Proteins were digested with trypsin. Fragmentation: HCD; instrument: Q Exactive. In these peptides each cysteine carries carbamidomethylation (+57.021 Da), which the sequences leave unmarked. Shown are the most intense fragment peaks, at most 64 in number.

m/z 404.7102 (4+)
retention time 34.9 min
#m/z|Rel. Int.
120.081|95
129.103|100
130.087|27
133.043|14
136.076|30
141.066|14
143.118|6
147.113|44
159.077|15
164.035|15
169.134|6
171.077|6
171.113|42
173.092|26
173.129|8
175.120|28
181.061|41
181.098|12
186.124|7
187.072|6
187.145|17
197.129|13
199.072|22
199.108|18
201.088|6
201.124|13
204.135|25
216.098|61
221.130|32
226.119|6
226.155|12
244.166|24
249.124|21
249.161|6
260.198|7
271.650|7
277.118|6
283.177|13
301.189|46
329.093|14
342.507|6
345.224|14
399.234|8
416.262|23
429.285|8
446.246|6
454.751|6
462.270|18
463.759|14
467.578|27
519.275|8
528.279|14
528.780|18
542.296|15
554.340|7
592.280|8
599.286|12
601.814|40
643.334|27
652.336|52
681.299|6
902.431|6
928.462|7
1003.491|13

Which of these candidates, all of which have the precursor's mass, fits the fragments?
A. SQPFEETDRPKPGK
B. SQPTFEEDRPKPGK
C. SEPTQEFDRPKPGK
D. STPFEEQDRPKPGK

(B)
b and y ions matched: 8 for A, 11 for B, 5 for C and 5 for D.

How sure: very strong, 99%
Peak identities:
- 120.081: immonium F
- 129.103: y1-H2O
- 130.087: y1-NH3
- 147.113: y1
- 171.113: int(PT-CO)
- 181.098: int(PT-H2O)
- 186.124: y2-H2O
- 199.072: b2-NH3
- 199.108: int(PT)
- 204.135: y2
- 216.098: b2
- 221.130: int(TF-CO)
- 226.119: int(QP)
- 226.155: int(PK)
- 249.124: int(TF)
- 277.118: int(FE)
- 283.177: y3-H2O
- 301.189: y3
- 399.234: y7++
- 429.285: y4
- 454.751: y8-H2O++
- 463.759: y8++
- 467.578: y12+++
- 519.275: y9-H2O++
- 528.279: y9++
- 528.780: y9++ iso1
- 601.814: y10++
- 643.334: y11-H2O++
- 652.336: y11++